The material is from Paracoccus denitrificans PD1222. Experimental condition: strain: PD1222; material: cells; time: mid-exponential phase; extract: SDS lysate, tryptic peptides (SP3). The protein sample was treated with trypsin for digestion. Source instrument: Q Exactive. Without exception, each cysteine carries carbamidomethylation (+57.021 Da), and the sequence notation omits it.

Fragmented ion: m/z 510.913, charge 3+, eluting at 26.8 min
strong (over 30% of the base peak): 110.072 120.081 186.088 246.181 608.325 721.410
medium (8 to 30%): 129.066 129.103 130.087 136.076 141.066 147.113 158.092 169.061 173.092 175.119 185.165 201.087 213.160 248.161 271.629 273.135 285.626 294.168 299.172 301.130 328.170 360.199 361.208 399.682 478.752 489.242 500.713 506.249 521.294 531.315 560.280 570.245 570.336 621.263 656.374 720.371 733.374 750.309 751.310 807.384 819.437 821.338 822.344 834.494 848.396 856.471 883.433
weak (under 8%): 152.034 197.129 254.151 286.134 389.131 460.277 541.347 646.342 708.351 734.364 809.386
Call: RHM[Oxidation]EIDSDAVDVK
Reliability: 99%
Calculated mass: 1529.7144 Da; Share of listed intensity explained: 28%; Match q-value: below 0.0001; Protein match: Cell division topological specificity factor (minE, A1BB78); Position in protein: 52-64
Interpreted peaks: imm. H 110.072, y_2+ 246.181, y_1+ 147.113, b_4++ 285.626, y_1-H2O+ 129.103, b_4+ 570.245, y_8+ 848.396, b_2+ 294.168, y_3+ 361.208, y_1-NH3+ 130.087, b_6++ 399.682, b_8++ 500.713, y_7+ 733.374, b_4-CH4SO+ 506.249, y_5+ 531.315, b_6-CH4SO+ 734.364, internal-DSDA 389.131, y_6+ 646.342, y_4+ 460.277
Likely co-fragmented peptide: GQILSSSVTK (2+), giving b_2+ 186.088, y_2+ 248.161, b_3+ 299.172, y_5+ 521.294, y_6+ 608.325, y_7+ 721.410, y_8+ 834.494